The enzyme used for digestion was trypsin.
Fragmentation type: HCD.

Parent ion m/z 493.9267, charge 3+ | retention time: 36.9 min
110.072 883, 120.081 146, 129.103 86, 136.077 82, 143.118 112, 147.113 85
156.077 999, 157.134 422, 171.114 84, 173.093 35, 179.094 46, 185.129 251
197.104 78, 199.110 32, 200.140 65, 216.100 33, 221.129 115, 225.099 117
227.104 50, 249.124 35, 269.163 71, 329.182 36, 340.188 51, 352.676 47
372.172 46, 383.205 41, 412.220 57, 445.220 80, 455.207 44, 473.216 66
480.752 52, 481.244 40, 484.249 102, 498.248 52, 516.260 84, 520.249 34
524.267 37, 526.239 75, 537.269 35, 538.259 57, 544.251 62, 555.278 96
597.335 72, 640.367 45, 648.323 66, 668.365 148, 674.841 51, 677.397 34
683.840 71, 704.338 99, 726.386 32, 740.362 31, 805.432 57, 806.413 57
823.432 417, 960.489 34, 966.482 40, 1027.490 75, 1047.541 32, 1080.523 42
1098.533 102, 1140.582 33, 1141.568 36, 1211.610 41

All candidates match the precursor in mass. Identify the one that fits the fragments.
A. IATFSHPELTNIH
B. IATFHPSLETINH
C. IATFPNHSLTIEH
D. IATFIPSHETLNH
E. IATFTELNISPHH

IATFSHPELTNIH, candidate A. Matched b and y fragment ions: 16 for A, 9 for B, 6 for C, 8 for D and 8 for E.

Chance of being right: 99%
Peaks accounted for:
y1: 156.08
H immonium: 110.07
a2: 157.13
y7: 823.43
b2: 185.13
int PELTNI: 668.37
F immonium: 120.08
int SH: 225.10
int TF-CO: 221.13
y4: 484.25
int PELTN: 555.28
int SH-CO: 197.10
y5: 597.34
y2: 269.16
y12 2+: 683.84
y11 2+: 648.32
int TFSH: 473.22
y7 2+: 412.22
y7-NH3: 806.41
y7-H2O: 805.43
y8 2+: 480.75
int PEL: 340.19
y12-H2O 2+: 674.84
int PE: 227.10
b11: 1211.61
y3: 383.21
y9 2+: 524.27
int LTN: 329.18
int AT: 173.09
int TF: 249.12
y8: 960.49
int TN: 216.10
y6: 726.39
int PE-CO: 199.11
y9: 1047.54